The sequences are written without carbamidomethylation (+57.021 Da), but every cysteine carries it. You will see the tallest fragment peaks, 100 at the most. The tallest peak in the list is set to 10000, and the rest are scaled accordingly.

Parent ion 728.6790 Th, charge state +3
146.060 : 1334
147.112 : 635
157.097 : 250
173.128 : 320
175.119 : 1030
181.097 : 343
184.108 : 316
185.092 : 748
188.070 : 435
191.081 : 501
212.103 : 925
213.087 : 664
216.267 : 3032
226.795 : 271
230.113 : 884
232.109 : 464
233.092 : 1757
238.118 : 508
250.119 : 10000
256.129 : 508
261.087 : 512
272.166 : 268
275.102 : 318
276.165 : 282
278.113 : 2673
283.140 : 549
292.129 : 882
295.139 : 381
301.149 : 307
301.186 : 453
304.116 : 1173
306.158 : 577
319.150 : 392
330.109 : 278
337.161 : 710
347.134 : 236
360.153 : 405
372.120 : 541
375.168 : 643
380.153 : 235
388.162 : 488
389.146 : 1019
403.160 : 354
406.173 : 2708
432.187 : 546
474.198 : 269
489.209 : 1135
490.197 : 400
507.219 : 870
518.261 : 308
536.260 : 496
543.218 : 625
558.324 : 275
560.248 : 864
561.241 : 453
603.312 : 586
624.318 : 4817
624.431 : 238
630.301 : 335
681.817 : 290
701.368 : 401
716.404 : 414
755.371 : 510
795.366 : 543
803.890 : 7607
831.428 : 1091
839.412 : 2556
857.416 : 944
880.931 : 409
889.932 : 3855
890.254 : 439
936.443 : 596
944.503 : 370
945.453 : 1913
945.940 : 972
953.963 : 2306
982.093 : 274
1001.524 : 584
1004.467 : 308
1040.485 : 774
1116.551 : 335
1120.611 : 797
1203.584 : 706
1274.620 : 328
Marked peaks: [(175.119, "y1+"), (276.165, "y2+"), (518.261, "y4+"), (857.416, "y7+"), (624.318, "y10++"), (681.817, "y11++"), (755.371, "y12++"), (803.890, "y13++"), (839.412, "y14++"), (889.932, "y15++"), (953.963, "y16++"), (278.113, "b2+"), (406.173, "b3+"), (507.219, "b4+"), (795.366, "y13-NH3++"), (880.931, "y15-H2O++"), (945.453, "y16-NH3++"), (261.087, "b2-NH3+"), (388.162, "b3-H2O+"), (389.146, "b3-NH3+"), (489.209, "b4-H2O+"), (490.197, "b4-NH3+"), (560.248, "b5-H2O+"), (561.241, "b5-NH3+"), (945.940, "b16-H2O++"), (250.119, "a2+"), (184.108, "int PN-CO"), (212.103, "int PN"), (230.113, "int QT"), (283.140, "int QTA-H2O"), (292.129, "int YQ"), (301.149, "int QTA"), (360.153, "int PFD")]
Top hit: NYQTAPFDSRFPNQNQTR
Posterior probability: 99%
Mods: none | Chemical formula: C94H138N30O31 | Precursor error: +0.3 ppm | Bond coverage: 11 of 17 | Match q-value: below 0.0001 | From protein: Cytochrome c oxidase subunit 6B1 (COX6B1, P00429) | Taxon: Bos taurus | Order taken from the database: N1-Y2, S9-F11, P12-Q14, N15-Q16

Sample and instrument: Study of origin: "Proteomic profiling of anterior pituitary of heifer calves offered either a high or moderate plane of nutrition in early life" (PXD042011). The sample was prepared from Bos taurus. Recorded for this sample: material: anterior pituitary; time: 21 weeks of age. The digest was prepared with trypsin. Measured on Q Exactive HF (HCD).